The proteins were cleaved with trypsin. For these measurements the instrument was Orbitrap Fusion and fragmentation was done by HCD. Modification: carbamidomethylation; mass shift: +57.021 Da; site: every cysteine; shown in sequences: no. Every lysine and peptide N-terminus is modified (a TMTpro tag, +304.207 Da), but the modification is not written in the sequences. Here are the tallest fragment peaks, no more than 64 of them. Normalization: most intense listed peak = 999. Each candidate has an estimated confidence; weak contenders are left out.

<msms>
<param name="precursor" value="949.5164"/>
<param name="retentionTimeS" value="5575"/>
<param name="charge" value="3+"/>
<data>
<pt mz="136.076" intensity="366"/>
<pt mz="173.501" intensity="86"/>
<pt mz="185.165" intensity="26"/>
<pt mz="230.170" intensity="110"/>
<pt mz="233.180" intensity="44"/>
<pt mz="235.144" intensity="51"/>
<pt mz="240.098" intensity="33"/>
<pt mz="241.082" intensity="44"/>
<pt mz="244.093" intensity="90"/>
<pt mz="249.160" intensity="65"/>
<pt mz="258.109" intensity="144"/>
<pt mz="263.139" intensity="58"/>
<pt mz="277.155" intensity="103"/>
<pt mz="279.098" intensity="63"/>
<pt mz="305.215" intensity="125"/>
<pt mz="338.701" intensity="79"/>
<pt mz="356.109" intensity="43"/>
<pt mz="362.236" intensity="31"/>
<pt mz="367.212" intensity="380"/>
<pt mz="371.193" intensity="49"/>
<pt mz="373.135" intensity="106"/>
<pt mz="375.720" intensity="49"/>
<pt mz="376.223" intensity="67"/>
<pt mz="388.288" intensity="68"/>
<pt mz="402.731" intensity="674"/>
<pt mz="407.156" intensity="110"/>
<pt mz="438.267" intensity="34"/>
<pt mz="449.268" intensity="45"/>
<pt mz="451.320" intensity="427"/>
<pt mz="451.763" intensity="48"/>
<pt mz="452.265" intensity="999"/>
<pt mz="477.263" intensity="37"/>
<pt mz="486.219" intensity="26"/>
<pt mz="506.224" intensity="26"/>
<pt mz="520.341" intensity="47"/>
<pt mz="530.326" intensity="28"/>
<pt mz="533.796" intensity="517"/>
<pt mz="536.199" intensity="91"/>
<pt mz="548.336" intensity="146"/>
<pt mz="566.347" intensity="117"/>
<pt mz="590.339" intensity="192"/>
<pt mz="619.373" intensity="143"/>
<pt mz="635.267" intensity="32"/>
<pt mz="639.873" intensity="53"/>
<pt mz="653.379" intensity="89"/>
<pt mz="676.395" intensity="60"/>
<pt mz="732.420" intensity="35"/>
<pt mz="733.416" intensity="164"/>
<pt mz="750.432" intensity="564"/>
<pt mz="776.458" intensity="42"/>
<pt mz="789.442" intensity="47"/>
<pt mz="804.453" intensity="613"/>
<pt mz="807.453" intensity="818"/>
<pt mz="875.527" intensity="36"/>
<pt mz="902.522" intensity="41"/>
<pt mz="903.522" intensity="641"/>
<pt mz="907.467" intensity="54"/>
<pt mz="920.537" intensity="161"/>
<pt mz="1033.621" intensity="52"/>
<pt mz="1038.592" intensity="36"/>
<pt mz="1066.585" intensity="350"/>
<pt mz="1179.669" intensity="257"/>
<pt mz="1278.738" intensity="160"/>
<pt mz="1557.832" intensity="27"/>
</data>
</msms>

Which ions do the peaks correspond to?
136.076 (imm Y); 235.144 (int. VY-CO); 240.098 (int. QE-H2O); 244.093 (int. DQ); 249.160 (int. YL-CO); 258.109 (int. QE); 263.139 (int. VY); 277.155 (int. YL); 279.098 (int. YD); 305.215 (whole tag); 362.236 (b(1)); 371.193 (int. QEL); 373.135 (int. DQE); 375.720 (y(4)^2); 376.223 (int. VYL); 407.156 (int. YDQ); 449.268 (b(2)); 451.320 (y(1)); 451.763 (y(6)-H2O^2); 486.219 (int. DQEL); 506.224 (int. VYDQ); 520.341 (a(3)); 530.326 (b(3)-H2O); 536.199 (int. YDQE); 548.336 (b(3)); 566.347 (y(2)); 619.373 (b(4)); 653.379 (y(3)); 676.395 (b(5)); 732.420 (y(4)-H2O); 733.416 (b(6)); 750.432 (y(4)); 776.458 (a(7)); 789.442 (y(5)-H2O); 804.453 (b(7)); 807.453 (y(5)); 875.527 (a(8)); 902.522 (y(6)-H2O); 903.522 (b(8)); 920.537 (y(6)); 1033.621 (y(7)); 1038.592 (a(9)); 1066.585 (b(9)); 1179.669 (b(10)); 1278.738 (b(11))

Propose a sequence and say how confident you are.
{"GSVAGGAVYLVYDQELLGPSDK": 0.99}

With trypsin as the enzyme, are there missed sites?
No missed sites.

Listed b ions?
b1, b2, b3, b4, b5, b6, b7, b8, b9, b10 and b11.